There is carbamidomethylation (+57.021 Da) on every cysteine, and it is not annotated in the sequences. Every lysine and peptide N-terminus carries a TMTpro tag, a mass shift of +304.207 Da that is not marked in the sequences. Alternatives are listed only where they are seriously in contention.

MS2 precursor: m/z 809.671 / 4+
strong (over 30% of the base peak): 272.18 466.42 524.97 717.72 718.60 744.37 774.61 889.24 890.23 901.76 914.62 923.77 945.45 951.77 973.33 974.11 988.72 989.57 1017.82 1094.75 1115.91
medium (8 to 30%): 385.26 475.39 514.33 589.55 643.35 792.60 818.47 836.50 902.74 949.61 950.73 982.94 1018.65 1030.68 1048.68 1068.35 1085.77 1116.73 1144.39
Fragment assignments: 272.18 = y2 +PR, 385.26 = y3 +L, 514.33 = y4 +E, 643.35 = y5 +E, 744.37 = y6 +T, 988.72 = y8 +DE, 901.76 = y16 2+, 1094.75 = y19 2+ +EQE, 1144.39 = y20 2+ +V, 836.50 = b5, 949.61 = b6 +L, 475.39 = b6 2+, 1048.68 = b7 +V, 589.55 = b8 2+ +E, 889.24 = b13 2+, 1017.82 = b16 2+ +SVA, 1068.35 = b17 2+ +T, 1085.77 = y19-H2O 2+, 818.47 = b5-H2O, 923.77 = b14-H2O 2+, 989.57 = y8 M+1
Putative peptide: VMVDSLVEQEIQTSVATLDETEELPR
How sure: highly likely, 90%
Alternatives: n/a
Modifications: only the fixed ones | Formula: C132[13C]7H232N32[15N]2O51S | Calculated monoisotopic mass: 3234.6502 Da | Share of listed intensity explained: 51% | Organism: Homo sapiens | Measured neutral mass: 3234.655 Da | Residues the ladder does not order: V1-S5, Q9-E10, I11-T13, S14-A16, D19-E20, P25-R26

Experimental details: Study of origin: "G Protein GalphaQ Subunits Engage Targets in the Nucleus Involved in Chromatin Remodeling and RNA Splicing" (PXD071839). Sample origin: Homo sapiens. Sample details: strain: HEK293A; material: cells; extract: streptavidin pulldown of biotinylated proteins; multiplexed conditions: Galphaq(Q209L)-TurboID, Galphaq(wild type)-TurboID, TurboID-CaaX control. Protease for the digest: trypsin. Acquisition: CID on Orbitrap Fusion. Fragment tolerance: 0.5 m/z.